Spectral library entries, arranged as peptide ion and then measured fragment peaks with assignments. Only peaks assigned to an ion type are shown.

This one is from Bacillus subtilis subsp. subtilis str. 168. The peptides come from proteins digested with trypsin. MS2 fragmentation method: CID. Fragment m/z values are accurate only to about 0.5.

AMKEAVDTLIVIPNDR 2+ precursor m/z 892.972
501.2;10000 (y4+)
502.2;1205 (y4+ isotope)
614.4;5947 (y5+)
630.3;2069 (b6+)
713.5;5762 (y6+)
714.4;1482 (y6+ isotope)
745.4;1738 (b7+)
792.2;2183 (y14++)
826.6;5605 (y7+)
827.6;925 (y7+ isotope)
939.7;1261 (y8+)
941.5;990 (b9-H2O+)
959.5;2491 (b9+)
960.5;1116 (b9+ isotope)
1040.7;2900 (y9+)
1041.6;932 (y9+ isotope)
1072.6;2903 (b10+)
1073.7;1195 (b10+ isotope)
1155.8;3381 (y10+)
1156.8;1282 (y10+ isotope)
1171.7;4844 (b11+)
1172.7;1639 (b11+ isotope)
1254.8;1455 (y11+)
1255.8;913 (y11+ isotope)
1284.8;8164 (b12+)
1285.8;3828 (b12+ isotope)
1325.8;1428 (y12+)
1326.9;852 (y12+ isotope)
Conf.: 90%